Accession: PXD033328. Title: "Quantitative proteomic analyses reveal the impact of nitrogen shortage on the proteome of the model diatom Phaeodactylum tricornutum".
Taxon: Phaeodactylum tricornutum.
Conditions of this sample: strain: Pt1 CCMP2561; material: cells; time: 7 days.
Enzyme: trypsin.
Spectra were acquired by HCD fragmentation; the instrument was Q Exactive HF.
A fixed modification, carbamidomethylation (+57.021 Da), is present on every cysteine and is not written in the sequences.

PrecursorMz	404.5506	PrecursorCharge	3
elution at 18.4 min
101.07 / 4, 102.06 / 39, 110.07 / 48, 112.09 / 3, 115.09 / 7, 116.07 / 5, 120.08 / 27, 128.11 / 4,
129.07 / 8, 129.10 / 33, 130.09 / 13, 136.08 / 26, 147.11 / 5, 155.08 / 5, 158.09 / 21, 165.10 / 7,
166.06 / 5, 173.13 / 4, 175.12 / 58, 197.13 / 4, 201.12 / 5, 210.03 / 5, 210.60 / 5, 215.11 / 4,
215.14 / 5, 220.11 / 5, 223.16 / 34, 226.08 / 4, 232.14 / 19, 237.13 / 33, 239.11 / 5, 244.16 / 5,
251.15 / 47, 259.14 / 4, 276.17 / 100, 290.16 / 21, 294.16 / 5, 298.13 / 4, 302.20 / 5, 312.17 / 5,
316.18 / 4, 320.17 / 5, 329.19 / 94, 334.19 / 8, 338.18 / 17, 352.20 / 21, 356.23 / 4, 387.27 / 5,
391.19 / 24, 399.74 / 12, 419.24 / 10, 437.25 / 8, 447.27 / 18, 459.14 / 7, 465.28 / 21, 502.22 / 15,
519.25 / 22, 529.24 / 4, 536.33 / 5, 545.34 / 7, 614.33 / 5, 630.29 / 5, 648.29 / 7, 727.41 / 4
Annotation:
276.17	y2
175.12	y1
110.07	immonium H
251.15	b2
102.06	immonium E
223.16	a2
391.19	y3
519.25	y4
465.28	b4
158.09	y1-NH3
352.20	b3
447.27	b4-H2O
502.22	y4-NH3
334.19	b3-H2O
648.29	y5
630.29	y5-H2O
215.14	internal IT
101.07	immonium Q
259.14	y2-NH3
197.13	internal IT-H2O
112.09	immonium R-NH3
Potential peptides:
1. HITLVEQDTR, 99%
Elemental formula: C51H86N16O18
Calculated mass: 1210.6306 Da
Explained intensity: 52%
Backbone bonds with an ion: 8 of 9
Organism: Phaeodactylum tricornutum
Neutral mass: 1210.630 Da